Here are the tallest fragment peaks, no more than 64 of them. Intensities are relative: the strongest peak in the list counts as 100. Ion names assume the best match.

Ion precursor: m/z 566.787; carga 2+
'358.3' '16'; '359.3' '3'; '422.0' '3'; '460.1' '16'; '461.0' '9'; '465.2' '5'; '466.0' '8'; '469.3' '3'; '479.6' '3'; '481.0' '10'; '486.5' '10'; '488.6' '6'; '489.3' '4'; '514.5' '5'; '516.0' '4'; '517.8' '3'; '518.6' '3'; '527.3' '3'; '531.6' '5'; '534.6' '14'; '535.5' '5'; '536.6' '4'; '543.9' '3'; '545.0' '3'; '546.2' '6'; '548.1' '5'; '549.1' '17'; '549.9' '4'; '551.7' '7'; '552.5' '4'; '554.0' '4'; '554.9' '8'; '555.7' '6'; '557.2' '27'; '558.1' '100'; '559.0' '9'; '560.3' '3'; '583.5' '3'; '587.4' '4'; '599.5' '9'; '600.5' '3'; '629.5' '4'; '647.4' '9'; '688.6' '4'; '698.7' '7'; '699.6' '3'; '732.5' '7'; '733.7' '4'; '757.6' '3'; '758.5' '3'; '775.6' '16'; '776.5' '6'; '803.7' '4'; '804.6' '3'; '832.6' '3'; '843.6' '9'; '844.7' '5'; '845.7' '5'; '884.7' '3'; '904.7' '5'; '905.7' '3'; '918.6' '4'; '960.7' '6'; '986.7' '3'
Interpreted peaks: y4 358.3, y5 +Q 486.5, y6 +I 599.5, y7 +V 698.7, y9 +DM[+15.9949] 960.7, y9²⁺ 481.0, b5 534.6, b6 +I 647.4, b7 +Q 775.6, b8 +G 832.6, b10 +PG 986.7, b6-H2O 629.5, b7-H2O 757.6, b7-NH3 758.5, parent-H2O²⁺ 558.1, y4 13C 359.3, b5 13C 535.5, y6 13C 600.5, y7 13C 699.6, b7 13C 776.5
Top hit: ATDM[+15.9949]VIQGPGK
Match confidence: 99%
Monoisotopic mass: 1131.5594 Da | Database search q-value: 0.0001

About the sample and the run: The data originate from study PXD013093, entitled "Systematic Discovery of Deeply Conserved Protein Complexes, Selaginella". Sample organism: Selaginella moellendorffii. Conditions of this sample: run type: fraction series; material: green tissue; extract: native protein extract, size exclusion chromatography; fraction: SEC fraction 26. The proteins underwent trypsin digestion. MS used: Orbitrap Fusion Lumos. Fragments were measured at unit resolution, so match them within 0.5 m/z.